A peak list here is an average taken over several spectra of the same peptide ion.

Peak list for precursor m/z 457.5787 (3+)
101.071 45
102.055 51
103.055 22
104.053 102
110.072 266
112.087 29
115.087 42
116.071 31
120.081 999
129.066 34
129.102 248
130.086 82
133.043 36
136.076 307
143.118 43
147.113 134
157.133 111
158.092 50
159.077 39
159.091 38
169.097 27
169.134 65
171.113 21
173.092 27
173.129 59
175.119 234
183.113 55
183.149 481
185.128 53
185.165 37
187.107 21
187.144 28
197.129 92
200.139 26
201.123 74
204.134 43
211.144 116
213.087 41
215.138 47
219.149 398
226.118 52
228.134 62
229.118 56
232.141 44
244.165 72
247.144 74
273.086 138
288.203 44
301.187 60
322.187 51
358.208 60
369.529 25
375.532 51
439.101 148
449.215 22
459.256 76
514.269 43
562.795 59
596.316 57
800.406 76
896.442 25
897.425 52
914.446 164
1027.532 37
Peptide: FVPINGFHTGPGK
Conf.: 0.99
Formula: C65H95N17O16 | Intensity explained: 63% | Bond coverage: 10 of 12 | Residues whose order the peaks leave open: F1-V2, G6-F7
Fragment matches:
110.072  Imm-H
120.081  Imm-F
129.102  y1-H2O
130.086  y1-NH3
147.113  y1
159.077  internal TG
169.134  internal VP-CO
183.149  internal PI-CO
187.107  y2-NH3
197.129  internal VP
200.139  internal IN-CO
204.134  y2
211.144  internal PI
219.149  a2
228.134  internal IN
247.144  b2
301.187  y3
358.208  y4
375.532  y11+++
449.215  y9-NH3++
459.256  y5
514.269  y10++
562.795  y11++
596.316  y6
800.406  y8
896.442  y9-H2O
897.425  y9-NH3
914.446  y9
1027.532  y10

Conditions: The biological source of the sample is Escherichia coli. The technique used to fragment the peptides was HCD.